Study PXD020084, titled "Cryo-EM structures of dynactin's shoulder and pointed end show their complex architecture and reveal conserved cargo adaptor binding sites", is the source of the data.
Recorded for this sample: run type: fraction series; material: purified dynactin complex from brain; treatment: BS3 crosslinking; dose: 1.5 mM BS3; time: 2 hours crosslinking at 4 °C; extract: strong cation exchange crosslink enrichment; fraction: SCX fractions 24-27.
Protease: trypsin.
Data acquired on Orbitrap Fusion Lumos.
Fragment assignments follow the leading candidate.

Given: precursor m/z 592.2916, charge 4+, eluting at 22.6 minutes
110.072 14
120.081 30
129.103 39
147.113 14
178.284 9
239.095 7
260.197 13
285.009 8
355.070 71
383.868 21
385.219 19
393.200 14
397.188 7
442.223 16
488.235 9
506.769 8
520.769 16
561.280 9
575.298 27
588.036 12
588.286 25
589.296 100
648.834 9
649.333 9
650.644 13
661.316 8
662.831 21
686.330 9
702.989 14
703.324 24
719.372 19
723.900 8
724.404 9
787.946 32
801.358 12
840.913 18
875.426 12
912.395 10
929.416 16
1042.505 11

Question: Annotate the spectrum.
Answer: y_1 (147.113), y_2 (260.197), y_5 (686.330), y_6 (801.358), y_7 (929.416), y_8 (1042.505), y_15 3+ (661.316), b_3 (385.219), b_8 2+ (520.769), b_9 2+ (589.296), b_9 3+ (393.200), b_10 2+ (662.831), b_10 3+ (442.223), b_11 2+ (719.372), b_13 2+ (840.913), b_16 3+ (702.989), y_1-H2O (129.103), y_7-NH3 (912.395), parent-NH3 4+ (588.036), immonium H (110.072), immonium F (120.081), parent-NH3 4+ M+1 (588.286), b_16 3+ M+1 (703.324)

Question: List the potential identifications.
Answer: {"LRDNREQQHFLQDC(cam)HELK": "confident"}

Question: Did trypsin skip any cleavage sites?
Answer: Missed after R2 and R5; count 2.

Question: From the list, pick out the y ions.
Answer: y1, y2, y5, y6, y7, y8 and y15.